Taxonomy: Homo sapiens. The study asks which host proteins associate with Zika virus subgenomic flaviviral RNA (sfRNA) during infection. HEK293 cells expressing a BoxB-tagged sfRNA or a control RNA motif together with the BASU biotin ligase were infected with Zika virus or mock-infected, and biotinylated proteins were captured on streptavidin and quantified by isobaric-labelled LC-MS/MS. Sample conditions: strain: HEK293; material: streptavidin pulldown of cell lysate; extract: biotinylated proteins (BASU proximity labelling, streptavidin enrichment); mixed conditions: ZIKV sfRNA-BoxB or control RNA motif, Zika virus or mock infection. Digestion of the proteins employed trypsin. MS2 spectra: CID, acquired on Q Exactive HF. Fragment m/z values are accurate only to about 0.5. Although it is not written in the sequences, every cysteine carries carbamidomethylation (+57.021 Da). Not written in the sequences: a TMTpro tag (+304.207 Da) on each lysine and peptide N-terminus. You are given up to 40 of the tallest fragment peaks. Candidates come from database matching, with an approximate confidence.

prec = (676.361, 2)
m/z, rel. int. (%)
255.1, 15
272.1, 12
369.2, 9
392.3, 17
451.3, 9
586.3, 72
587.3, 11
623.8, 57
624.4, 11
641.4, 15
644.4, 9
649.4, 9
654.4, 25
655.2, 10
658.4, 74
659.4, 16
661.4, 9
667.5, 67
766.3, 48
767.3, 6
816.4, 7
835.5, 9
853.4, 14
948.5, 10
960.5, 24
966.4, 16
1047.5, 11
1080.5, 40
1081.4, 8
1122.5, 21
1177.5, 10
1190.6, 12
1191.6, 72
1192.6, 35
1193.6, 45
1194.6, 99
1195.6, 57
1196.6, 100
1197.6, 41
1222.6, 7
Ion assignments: 272.1 -> y2 +PR, 586.3 -> y5 +SLN, 816.4 -> y7 +TE, 960.5 -> y9 +GS, 392.3 -> b1 +S, 766.3 -> b5, 853.4 -> b6 +S, 966.4 -> b7 +L, 1080.5 -> b8 +N, 1177.5 -> b9 +P, 255.1 -> y2-NH3, 369.2 -> y3-NH3, 835.5 -> b6-H2O, 948.5 -> b7-H2O, 667.5 -> p-H2O²⁺, 587.3 -> y5 iso1, 767.3 -> b5 iso1, 1081.4 -> b8 iso1
Leading candidate: SGSTESLNPR
Assignment confidence: very high, 99%
Modifications: only the fixed ones
Elemental formula: C49[13C]7H95N15[15N]2O21
Theoretical neutral mass: 1350.7064 Da
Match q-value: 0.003
Protein: Conserved oligomeric Golgi complex subunit 3 (COG3, Q96JB2)
Taxon: Homo sapiens
Precursor neutral mass: 1350.707 Da
Order taken from the database: G2-S3, T4-E5